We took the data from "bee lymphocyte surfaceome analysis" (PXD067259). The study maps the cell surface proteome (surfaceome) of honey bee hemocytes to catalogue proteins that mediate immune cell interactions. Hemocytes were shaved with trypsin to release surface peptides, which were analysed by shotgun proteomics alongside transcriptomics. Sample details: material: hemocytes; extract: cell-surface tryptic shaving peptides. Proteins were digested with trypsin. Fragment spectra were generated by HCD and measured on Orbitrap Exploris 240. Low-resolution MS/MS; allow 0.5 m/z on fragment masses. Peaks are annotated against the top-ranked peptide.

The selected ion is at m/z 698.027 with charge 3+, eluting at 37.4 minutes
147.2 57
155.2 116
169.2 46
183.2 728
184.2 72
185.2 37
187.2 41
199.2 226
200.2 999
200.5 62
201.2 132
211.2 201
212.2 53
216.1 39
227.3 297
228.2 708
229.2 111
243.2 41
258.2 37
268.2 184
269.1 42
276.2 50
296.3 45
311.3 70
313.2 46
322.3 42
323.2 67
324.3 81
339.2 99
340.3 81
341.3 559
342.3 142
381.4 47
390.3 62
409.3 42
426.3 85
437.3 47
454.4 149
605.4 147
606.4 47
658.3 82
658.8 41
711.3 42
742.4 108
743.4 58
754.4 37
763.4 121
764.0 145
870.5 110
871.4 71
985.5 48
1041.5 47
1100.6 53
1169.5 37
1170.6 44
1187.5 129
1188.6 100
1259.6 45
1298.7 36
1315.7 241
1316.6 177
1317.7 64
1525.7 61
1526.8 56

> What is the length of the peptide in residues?
Peptide length = 20 residues.

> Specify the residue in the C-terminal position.
K = lysine.

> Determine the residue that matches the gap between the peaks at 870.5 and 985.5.
The observed gap, 115.0, agrees with the residue mass of aspartate (D), 115.0.

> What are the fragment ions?
y1 (147.2), y2 (276.2), y3 (390.3), y5 (605.4), y6 (742.4), y8 (870.5), y9 (985.5), y10 (1100.6), y11 (1187.5), y13 (1315.7), y13(2+) (658.3), y15 (1525.7), y15(2+) (763.4), b2 (228.2), b3 (341.3), b4 (454.4), y2-H2O (258.2), y11-NH3 (1170.6), y15-H2O(2+) (754.4), b2-NH3 (211.2), b3-H2O (323.2), b3-NH3 (324.3), b4-NH3 (437.3), a2 (200.2), a3 (313.2), a4 (426.3), y5 M+1 (606.4), y6 M+1 (743.4), y8 M+1 (871.4), y11 M+1 (1188.6), y13 M+1 (1316.6), y15 M+1 (1526.8)

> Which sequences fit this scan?
- NIILLPIGASDDGAHSQNEK	near certain

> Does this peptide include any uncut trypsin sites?
No missed cleavages.

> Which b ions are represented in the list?
b2, b3 and b4.